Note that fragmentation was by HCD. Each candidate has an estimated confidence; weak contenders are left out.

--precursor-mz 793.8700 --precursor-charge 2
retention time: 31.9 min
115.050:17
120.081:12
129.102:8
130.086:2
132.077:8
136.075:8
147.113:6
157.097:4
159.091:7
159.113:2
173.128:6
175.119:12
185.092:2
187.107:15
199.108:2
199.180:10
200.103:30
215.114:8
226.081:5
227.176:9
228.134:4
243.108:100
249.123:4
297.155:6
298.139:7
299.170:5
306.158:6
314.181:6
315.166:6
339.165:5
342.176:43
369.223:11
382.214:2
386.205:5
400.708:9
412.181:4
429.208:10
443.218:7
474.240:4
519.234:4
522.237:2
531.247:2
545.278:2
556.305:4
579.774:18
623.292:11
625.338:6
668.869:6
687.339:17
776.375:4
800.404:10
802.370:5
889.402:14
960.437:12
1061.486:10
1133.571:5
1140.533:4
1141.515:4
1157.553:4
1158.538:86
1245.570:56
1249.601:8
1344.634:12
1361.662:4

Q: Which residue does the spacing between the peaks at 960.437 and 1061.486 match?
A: The gap equals 101.049 and corresponds to threonine (T), which has a residue mass of 101.048.

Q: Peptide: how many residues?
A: 14 amino acid residues.

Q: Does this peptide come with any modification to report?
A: Yes. What should be reported: carbamylation on the N-terminus.

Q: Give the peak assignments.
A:
mz,ion
175.119,y1
306.158,y2
443.218,y3
556.305,y4
687.339,y5
802.370,y6
889.402,y7
960.437,y8
1061.486,y9
531.247,y9^2
1158.538,y10
579.774,y10^2
1245.570,y11
623.292,y11^2
1344.634,y12
115.050,b1
243.108,b2
342.176,b3
429.208,b4
522.237,y9-H2O^2
1140.533,y10-H2O
1141.515,y10-NH3
226.081,b2-NH3
412.181,b4-NH3
215.114,a2
314.181,a3
157.097,int SP-CO
159.113,int VS-CO
185.092,int SP
187.107,int VS
199.108,int PT
228.134,int QV
297.155,int QVS-H2O
315.166,int QVS

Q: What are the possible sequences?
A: [Carbamyl]-AQVSPTASDMLHMR
Probability: 0.90

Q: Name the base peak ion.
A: The ion observed at m/z 243.108 is b2. It represents the first 2 residues (AQ), charge 1+.

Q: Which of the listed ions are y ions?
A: y1, y2, y3, y4, y5, y6, y7, y8, y9, y10, y11 and y12.